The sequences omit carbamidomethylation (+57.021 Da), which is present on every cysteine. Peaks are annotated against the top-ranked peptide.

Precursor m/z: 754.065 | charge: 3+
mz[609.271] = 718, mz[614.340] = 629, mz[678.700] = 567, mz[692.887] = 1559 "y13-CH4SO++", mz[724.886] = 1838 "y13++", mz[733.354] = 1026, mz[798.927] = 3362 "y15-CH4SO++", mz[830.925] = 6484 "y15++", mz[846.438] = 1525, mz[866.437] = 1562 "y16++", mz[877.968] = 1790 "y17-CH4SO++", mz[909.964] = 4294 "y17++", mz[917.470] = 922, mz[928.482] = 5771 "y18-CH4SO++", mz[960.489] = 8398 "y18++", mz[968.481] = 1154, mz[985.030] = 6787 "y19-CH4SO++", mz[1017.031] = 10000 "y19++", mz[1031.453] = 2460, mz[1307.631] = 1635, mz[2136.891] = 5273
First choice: NILTSAPDGNREAAM[Oxidation]KVLTSR (90%)
Modifications: oxidation on M15
Calculated monoisotopic mass: 2259.1641 Da
Cleavages seen: 6 of 20
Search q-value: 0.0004
Order not fixed by the main ion series: N1-I2, P7-D8, G9-R21

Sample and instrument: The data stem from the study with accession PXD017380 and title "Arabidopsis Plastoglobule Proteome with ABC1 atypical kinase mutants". This sample is of Arabidopsis thaliana origin. Sample conditions: strain: Col-0; time: 2.5 weeks growth; medium: soil, 16 hour photoperiod. The protease used was trypsin. These spectra were measured on Q Exactive.